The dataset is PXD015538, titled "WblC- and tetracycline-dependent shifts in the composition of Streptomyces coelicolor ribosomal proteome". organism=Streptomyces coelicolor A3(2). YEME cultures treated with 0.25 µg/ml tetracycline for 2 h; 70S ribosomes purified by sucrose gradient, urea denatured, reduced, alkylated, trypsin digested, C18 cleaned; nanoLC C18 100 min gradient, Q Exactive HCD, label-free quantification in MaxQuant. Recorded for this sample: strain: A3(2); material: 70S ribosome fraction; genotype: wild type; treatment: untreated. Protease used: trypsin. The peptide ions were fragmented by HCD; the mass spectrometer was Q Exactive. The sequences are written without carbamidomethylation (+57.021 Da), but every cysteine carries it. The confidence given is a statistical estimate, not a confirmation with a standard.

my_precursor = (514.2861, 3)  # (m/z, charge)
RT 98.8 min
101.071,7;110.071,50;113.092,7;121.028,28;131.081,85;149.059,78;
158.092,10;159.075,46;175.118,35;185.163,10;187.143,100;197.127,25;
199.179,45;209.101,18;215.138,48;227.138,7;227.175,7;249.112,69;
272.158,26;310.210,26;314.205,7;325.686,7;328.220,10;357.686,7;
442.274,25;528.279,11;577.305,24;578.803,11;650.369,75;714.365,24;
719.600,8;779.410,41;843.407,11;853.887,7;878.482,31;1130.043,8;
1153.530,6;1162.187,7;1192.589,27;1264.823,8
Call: SALITLVEHALM[+15.9949]AR
Probability correct: 0.99
Molecular formula: C67H117N19O20S
Theoretical neutral mass: 1539.8443 Da
Mass error: -5.1 ppm
Share of listed intensity explained: 52%
Bond coverage: 8 of 13
Observed mass: 1539.836 Da
Residues the ladder does not order: S1-A2, L6-V7, A10-A13
Marked peaks: 110.07 (imm H), 131.08 (a2+), 158.09 (y1-NH3+), 159.08 (b2+), 175.12 (y1+), 272.16 (b3+), 310.21 (int LIT-H2O), 314.21 (int TLV), 325.69 (y6-CH4SO++), 328.22 (int LIT), 357.69 (y6++), 442.27 (y4-CH4SO+), 528.28 (y9++), 577.31 (y5+), 578.80 (y10++), 650.37 (y6-CH4SO+), 714.37 (y6+), 779.41 (y7-CH4SO+), 843.41 (y7+), 878.48 (y8-CH4SO+)